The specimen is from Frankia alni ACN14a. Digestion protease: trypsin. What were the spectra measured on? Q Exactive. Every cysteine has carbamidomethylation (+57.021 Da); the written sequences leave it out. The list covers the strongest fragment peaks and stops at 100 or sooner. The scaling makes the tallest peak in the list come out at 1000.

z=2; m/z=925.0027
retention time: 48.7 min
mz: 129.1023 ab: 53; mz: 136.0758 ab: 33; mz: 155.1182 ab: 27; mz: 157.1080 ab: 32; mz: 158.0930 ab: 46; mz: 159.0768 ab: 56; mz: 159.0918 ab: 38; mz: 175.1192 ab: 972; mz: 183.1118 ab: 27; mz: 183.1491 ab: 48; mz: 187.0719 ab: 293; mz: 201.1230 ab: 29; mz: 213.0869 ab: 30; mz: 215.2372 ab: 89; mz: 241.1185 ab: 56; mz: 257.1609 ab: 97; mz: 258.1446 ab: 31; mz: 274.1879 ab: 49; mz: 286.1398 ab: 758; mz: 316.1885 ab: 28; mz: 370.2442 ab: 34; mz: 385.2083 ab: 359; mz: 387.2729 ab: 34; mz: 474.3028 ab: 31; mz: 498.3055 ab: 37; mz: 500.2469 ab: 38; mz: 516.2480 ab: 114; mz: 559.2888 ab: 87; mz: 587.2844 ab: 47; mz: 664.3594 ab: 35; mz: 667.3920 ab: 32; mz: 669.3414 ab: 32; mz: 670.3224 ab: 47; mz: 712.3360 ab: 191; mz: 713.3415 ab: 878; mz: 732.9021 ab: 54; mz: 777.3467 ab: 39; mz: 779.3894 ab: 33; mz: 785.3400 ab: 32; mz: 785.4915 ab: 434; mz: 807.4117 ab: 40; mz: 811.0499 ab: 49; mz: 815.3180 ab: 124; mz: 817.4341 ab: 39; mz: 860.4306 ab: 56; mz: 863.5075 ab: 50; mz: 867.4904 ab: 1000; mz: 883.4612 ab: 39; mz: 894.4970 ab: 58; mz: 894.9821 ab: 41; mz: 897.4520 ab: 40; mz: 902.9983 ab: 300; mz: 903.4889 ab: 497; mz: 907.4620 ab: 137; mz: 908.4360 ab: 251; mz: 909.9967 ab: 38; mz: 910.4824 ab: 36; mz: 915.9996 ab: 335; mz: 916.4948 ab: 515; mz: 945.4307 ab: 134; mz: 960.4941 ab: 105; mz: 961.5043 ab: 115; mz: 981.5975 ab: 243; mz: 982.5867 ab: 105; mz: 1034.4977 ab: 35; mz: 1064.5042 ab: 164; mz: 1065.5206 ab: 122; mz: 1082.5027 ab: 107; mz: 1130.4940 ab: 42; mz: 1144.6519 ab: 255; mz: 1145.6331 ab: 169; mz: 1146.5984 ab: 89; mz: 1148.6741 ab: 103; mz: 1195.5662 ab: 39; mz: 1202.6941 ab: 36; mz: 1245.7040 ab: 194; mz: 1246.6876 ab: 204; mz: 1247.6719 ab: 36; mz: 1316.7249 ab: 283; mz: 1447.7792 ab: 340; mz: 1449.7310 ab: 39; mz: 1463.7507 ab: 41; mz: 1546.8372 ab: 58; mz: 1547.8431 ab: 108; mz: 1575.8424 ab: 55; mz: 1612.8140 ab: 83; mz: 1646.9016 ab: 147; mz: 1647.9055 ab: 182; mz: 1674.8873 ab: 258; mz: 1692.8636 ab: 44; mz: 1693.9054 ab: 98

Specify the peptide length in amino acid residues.
Its length is 17 residues.

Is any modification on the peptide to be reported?
None to report.

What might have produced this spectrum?
DAVVMATYGRPTISLVR (0.99)

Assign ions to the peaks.
136.08 is imm Y, 157.11 is y1-H2O, 158.09 is y1-NH3, 159.08 is a2, 175.12 is y1, 183.11 is IS-H2O internal, 187.07 is b2, 201.12 is IS internal, 257.16 is y2-NH3, 258.14 is a3, 274.19 is y2, 286.14 is b3, 370.24 is y3-NH3, 385.21 is b4, 387.27 is y3, 474.30 is y4, 516.25 is b5, 559.29 is a6, 587.28 is b6, 667.39 is y12 2+, 670.32 is b7-H2O, 732.90 is y13 2+, 785.49 is y7, 867.49 is y16 2+, 916.00 is p-H2O 2+, 916.49 is p-NH3 2+, 1144.65 is y10-NH3, 1245.70 is y11-NH3, 1316.72 is y12-NH3, 1447.78 is y13-NH3, 1546.84 is y14-NH3, 1646.90 is a16, 1647.91 is a16 13C, 1674.89 is b16

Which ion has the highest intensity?
Peak m/z 867.4904 -> y16 2+: the last 16 residues (AVVMATYGRPTISLVR), charge 2+.

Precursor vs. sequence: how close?
Calculated m/z 925.0037 implies an error of -1.0 ppm.

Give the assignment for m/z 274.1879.
m/z 274.1879 corresponds to y2, i.e. the last 2 residues (VR), charge 1+.